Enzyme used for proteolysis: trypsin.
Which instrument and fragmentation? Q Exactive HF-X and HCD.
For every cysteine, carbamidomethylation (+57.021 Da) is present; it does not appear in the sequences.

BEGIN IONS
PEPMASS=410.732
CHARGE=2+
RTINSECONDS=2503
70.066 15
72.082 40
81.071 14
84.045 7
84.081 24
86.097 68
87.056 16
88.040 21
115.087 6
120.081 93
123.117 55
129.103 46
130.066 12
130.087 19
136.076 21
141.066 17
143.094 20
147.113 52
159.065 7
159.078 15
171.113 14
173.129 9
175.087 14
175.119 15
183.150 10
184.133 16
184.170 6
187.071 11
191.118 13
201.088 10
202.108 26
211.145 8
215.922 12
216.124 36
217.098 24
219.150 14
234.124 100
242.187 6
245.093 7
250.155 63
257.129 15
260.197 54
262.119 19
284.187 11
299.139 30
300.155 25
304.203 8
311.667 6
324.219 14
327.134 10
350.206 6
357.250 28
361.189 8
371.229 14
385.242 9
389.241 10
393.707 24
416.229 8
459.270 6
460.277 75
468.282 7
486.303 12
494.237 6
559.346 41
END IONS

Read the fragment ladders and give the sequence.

Precursor: m/z 410.732; charge: 2+; neutral mass: 819.449 Da.

y series, reading in from the C-terminus, initial value water plus a proton (19.018):
y1 147.113: +128.095 = K
y2 260.197: +113.084 = L/I
y3 389.241: +129.044 = E
y4 460.277: +71.036 = A
y5 559.346: +99.069 = V
From the last y ion up to MH+: 261.11 = possibly F + N (order not shown)

For the b series, read from the N-terminus and start from a proton (1.007):
b2 262.119: +261.112 = possibly F + N (order not shown)
b3 361.189: +99.070 = V

The steps fix <261.112>VAELK, where a mass stands for residues that they leave open. I and L are not distinguished.

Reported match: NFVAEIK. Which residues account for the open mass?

NF accounts for the 261.112 gap (calc. 261.111).
Total: 819.449 Da calculated, 819.449 Da from the precursor.

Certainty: very likely, 95%
Fragment annotation: y1 = 147.113; y2 = 260.197; y3 = 389.241; y4 = 460.277; y5 = 559.346; b2 = 262.119; b3 = 361.189; y1-H2O = 129.103; y1-NH3 = 130.087; y2-H2O = 242.187; y3-H2O = 371.229; b2-NH3 = 245.093; a1 = 87.056; a2 = 234.124; int(VA) = 171.113; int(AE) = 201.088; int(VAE) = 300.155; imm V = 72.082; imm E-H2O = 84.045; imm K-NH3 = 84.081; imm L/I = 86.097; imm F = 120.081